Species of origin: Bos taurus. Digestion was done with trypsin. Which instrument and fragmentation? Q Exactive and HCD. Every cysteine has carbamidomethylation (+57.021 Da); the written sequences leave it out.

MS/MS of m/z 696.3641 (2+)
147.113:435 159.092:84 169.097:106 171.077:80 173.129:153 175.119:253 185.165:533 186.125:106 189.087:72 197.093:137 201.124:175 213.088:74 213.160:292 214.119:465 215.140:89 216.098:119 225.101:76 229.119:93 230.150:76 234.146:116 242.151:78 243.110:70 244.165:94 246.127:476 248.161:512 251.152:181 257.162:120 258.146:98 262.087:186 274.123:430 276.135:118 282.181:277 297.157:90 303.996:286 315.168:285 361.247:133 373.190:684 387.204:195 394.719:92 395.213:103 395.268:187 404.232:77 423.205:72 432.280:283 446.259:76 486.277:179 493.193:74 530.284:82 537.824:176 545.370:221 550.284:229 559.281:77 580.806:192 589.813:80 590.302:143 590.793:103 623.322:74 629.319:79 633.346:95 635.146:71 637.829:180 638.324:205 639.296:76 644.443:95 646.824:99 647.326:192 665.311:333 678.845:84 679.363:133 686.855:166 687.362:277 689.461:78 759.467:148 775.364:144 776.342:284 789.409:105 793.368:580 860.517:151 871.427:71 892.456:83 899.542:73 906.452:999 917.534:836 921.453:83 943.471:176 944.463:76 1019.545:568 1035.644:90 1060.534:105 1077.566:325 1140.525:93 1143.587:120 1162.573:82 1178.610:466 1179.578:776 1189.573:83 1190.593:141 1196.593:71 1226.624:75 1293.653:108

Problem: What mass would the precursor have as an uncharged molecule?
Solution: It comes to 1390.714 Da, via (m/z − 1.00728) × 2.

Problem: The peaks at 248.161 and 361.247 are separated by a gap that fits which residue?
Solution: The gap is 113.086, which matches leucine or isoleucine (L/I), residue mass 113.084.

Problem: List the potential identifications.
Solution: VNTCGTDVIALTK (confident)

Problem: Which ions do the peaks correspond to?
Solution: 147.113 y1; 248.161 y2; 361.247 y3; 432.280 y4; 545.370 y5; 644.443 y6; 759.467 y7; 860.517 y8; 917.534 y9; 1077.566 y10; 1178.610 y11; 589.813 y11 2+; 646.824 y12 2+; 214.119 b2; 315.168 b3; 230.150 y2-H2O; 899.542 y9-H2O; 1060.534 y10-NH3; 530.284 y10-H2O 2+; 580.806 y11-H2O 2+; 637.829 y12-H2O 2+; 638.324 y12-NH3 2+; 197.093 b2-NH3; 297.157 b3-H2O; 186.125 a2; 687.362 precursor-H2O 2+

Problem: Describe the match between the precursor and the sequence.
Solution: Theory gives m/z 696.3636; the error is then +0.7 ppm.

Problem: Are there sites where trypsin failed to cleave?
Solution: Count: 0.